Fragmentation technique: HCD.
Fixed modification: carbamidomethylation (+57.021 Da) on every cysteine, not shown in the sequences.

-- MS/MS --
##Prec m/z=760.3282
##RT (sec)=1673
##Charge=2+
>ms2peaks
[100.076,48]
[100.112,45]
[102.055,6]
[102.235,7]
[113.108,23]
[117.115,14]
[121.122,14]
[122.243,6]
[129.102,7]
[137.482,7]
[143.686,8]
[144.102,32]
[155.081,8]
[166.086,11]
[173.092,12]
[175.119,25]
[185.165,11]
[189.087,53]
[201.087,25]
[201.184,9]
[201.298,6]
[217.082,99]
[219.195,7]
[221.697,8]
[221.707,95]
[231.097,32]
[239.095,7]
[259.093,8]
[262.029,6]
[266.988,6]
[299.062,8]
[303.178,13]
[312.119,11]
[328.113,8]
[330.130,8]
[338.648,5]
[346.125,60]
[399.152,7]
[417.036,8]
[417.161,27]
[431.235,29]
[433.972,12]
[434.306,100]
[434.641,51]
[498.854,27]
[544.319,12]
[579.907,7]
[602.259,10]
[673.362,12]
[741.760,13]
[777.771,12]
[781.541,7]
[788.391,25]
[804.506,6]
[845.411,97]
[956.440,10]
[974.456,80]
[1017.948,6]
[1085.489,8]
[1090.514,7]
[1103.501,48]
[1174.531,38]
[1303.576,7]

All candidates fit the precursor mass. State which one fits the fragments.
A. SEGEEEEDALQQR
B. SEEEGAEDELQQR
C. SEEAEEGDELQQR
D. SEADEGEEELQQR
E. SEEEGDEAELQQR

C
b and y ions matched to peaks: 6 for A, 10 for B, 14 for C, 7 for D and 9 for E.

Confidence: 99%
Peak labels: E immonium at 102.055, int(EA-CO) at 173.092, y1 at 175.119, a2 at 189.087, int(EA) at 201.087, b2 at 217.082, int(EE-CO) at 231.097, int(EE) at 259.093, y2 at 303.178, int(EEA-H2O) at 312.119, b3-H2O at 328.113, int(EEA) at 330.130, b3 at 346.125, b4-H2O at 399.152, b4 at 417.161, y3 at 431.235, y4 at 544.319, y5 at 673.362, y6 at 788.391, y7 at 845.411, y8-H2O at 956.440, y8 at 974.456, y9-H2O at 1085.489, y9 at 1103.501, y10 at 1174.531, y11 at 1303.576